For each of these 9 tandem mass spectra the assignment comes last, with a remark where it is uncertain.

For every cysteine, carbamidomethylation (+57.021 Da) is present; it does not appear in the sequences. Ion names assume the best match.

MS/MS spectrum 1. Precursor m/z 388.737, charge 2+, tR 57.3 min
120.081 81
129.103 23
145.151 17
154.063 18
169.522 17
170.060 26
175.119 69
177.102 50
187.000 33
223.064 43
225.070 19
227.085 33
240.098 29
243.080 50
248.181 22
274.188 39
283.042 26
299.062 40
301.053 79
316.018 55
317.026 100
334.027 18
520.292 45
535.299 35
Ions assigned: none
Hits: unassigned

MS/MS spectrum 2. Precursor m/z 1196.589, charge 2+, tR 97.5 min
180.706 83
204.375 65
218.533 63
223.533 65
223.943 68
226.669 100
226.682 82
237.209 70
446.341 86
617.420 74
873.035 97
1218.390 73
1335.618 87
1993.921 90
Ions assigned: 1335.618: b15
Hits: {"STATQMAPPGGPPAAPPGGRGHSHR": 0.35}

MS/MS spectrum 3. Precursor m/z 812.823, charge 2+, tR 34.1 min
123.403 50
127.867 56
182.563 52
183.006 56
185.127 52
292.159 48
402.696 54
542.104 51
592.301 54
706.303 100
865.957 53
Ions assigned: 706.303: y6
Hits: {"EGESGECAVAESEDR": 0.30}

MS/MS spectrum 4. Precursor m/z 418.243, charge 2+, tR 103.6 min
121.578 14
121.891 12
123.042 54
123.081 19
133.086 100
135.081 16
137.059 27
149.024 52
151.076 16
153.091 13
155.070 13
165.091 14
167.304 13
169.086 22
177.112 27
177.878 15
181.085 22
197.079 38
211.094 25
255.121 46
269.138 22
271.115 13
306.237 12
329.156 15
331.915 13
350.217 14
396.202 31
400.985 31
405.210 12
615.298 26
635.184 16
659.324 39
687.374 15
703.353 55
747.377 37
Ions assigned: none
Hits: no peptide assigned

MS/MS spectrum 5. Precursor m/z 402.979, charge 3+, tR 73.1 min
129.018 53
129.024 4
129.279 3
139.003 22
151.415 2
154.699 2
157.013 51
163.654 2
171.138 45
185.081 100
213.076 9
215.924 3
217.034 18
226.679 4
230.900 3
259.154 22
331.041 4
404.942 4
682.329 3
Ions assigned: none
Hits: no peptide assigned

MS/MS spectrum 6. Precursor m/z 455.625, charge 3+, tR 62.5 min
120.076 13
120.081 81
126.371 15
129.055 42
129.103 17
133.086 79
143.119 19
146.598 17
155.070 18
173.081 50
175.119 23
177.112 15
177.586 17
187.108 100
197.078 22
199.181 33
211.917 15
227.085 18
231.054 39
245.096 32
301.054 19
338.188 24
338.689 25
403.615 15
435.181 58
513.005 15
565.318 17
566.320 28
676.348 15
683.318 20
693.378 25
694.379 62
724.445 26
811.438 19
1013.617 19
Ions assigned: none
Hits: none found

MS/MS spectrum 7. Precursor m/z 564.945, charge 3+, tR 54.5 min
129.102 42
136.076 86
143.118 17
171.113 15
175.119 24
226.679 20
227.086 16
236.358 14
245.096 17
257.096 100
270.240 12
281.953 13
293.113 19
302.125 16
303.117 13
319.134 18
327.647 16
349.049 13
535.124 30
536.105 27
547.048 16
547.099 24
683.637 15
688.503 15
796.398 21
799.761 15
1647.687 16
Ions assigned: none
Hits: unassigned

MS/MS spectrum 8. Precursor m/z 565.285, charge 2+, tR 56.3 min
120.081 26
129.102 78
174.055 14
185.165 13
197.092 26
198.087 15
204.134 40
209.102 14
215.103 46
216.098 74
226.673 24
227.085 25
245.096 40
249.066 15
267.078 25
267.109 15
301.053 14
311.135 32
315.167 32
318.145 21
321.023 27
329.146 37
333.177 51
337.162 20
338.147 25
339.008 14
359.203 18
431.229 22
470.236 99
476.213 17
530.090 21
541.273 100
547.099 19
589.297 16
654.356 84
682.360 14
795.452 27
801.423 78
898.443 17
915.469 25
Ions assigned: none
Hits: unassigned

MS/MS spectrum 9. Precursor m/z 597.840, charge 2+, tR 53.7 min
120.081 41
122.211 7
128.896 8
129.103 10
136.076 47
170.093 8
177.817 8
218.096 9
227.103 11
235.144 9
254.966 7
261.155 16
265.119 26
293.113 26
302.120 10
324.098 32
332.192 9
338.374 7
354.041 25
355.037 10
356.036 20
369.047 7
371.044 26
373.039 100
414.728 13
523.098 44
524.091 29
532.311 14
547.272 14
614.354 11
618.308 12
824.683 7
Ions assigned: none
Hits: no confident match

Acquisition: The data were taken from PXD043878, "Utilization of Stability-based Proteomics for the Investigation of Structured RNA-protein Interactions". Sample origin: Homo sapiens. The sample: strain: LNCaP; material: nuclear lysate. The proteins underwent trypsin digestion. Instrument: Orbitrap Exploris 480; fragmentation: HCD.